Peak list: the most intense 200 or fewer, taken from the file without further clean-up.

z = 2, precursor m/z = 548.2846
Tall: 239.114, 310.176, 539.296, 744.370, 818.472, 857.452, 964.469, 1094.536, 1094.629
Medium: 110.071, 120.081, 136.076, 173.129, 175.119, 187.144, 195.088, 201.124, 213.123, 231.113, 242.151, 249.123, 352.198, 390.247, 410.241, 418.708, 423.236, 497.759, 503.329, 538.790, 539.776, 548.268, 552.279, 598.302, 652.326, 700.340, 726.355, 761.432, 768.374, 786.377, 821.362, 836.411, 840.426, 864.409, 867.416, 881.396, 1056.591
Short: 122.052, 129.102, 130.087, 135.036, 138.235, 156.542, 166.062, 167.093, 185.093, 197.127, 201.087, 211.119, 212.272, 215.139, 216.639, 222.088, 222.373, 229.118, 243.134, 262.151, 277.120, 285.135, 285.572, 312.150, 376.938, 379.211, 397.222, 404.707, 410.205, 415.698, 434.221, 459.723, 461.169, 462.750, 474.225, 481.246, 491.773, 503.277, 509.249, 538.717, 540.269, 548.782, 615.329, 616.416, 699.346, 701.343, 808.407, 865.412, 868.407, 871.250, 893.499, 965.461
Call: THLAEFHQI (0.99)
Calculated monoisotopic mass: 1094.5509 Da | Precursor error: +3.4 ppm | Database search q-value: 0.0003 | From protein: Phenylalanine--tRNA ligase alpha subunit (FARSA, Q9Y285) | Protein positions: 365-373 | Measured neutral mass: 1094.555 Da | Order taken from the database: none
Peak annotations: 110.071 -> imm. H | 120.081 -> imm. F | 211.119 -> a2 | 239.114 -> b2 | 242.151 -> y2-H2O | 243.134 -> y2-NH3 | 352.198 -> b3 | 379.211 -> y3-H2O | 397.222 -> y3 | 418.708 -> b7++ | 423.236 -> b4 | 474.225 -> b8-NH3++ | 497.759 -> y8++ | 539.776 -> parent-NH3++ | 552.279 -> b5 | 699.346 -> b6 | 726.355 -> y6-H2O | 744.370 -> y6 | 808.407 -> a7 | 836.411 -> b7 | 840.426 -> y7-NH3 | 857.452 -> y7 | 964.469 -> b8
Probably mixed in: EFSDIIKSR (2+, m/z 547.80): 175.119 -> y1 | 262.151 -> y2 | 277.120 -> b2 | 390.247 -> y3 | 503.329 -> y4 | 616.416 -> y5 | 818.472 -> y7

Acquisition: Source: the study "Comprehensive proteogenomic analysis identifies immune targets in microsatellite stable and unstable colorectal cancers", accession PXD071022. Derived from Homo sapiens. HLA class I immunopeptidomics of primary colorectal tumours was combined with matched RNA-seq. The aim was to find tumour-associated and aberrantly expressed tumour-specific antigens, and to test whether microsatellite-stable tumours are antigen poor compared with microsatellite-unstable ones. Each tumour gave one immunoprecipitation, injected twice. Sample conditions: material: primary tumor tissue (colon); clinical group: colorectal adenocarcinoma; extract: HLA class I peptides (W6/32 immunoprecipitation). Data were acquired on peptides that had not been treated with a protease. These spectra were measured on Orbitrap Ascend.